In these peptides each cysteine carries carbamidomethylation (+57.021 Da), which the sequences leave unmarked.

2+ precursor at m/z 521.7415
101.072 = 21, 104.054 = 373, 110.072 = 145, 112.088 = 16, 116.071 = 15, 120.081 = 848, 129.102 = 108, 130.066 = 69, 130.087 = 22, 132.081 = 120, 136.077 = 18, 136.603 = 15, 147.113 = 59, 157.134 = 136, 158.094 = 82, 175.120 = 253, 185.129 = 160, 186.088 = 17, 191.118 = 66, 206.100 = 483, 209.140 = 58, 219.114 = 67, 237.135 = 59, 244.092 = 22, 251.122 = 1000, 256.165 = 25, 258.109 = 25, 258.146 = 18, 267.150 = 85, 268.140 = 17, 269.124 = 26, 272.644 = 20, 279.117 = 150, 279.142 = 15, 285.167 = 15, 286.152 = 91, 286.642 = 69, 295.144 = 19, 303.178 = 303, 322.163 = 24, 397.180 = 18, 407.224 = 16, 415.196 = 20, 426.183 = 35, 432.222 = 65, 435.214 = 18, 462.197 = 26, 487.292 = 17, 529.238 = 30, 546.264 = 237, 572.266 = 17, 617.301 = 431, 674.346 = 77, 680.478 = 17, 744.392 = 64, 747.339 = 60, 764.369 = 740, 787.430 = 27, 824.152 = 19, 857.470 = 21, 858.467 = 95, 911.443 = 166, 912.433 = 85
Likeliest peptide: MFFANEQR
Match probability: 99%
Alternatives: none
Mods: none | Elemental formula: C46H67N13O13S | Monoisotopic mass: 1041.4702 Da | Mass error: -1.7 ppm | Intensity explained: 71% | Cleavages seen: 7 of 7 | Cleavage: one end was not made by the enzyme | Stretches of unproven order: none
Matched peaks: imm Q 101.072, imm M 104.054, imm R-17 112.088, imm F 120.081, y1-17 158.094, y1 175.120, internal-AN 186.088, internal-FA-28 191.118, internal-FA 219.114, internal-NE 244.092, a2 251.122, internal-EQ 258.109, internal-FF-28 267.150, b2 279.117, y2-18 285.167, y2-17 286.152, internal-FF 295.144, y2 303.178, y3-17 415.196, b3 426.183, y3 432.222, internal-FANE 462.197, y4-17 529.238, y4 546.264, y5 617.301, y6-17 747.339, y6 764.369, y7 911.443

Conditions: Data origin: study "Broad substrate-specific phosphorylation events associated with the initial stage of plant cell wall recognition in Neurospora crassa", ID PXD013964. The sample was sourced from Neurospora crassa. Experimental condition: strain: FGSC 2489; genotype: wild type; medium: Vogel's salts, pre-grown on 2% sucrose; treatment: cellobiose; dose: 0.5%; time: 2 minute. Protease: trypsin. Measured on Q Exactive.